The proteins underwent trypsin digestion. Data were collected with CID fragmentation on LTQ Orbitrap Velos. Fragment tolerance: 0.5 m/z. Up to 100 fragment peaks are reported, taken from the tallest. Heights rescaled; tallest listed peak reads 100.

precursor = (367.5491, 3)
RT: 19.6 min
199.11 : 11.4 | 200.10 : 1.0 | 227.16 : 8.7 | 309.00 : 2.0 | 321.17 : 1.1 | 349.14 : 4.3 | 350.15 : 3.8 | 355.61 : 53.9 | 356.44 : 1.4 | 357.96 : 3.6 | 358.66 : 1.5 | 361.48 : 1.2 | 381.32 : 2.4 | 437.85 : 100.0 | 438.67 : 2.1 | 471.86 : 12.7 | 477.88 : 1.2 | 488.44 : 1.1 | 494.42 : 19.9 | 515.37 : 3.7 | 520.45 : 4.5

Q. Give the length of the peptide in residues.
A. Its length is 9 residues.

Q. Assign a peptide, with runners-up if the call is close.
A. LLLEQNKDK
Estimated confidence: 95%
Other possibilities: n/a

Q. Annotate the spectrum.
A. y(7)^2 437.85, y(8)^2 494.42, a(2) 199.11, b(2) 227.16, y(6)^2 381.32

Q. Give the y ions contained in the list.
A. y6, y7 and y8.

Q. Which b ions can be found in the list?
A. b2.

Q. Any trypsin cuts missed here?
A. 1 in total, after K7.

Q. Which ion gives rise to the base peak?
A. The annotation at m/z 437.85 is y(7)^2, which stands for the last 7 residues (LEQNKDK), charge 2+.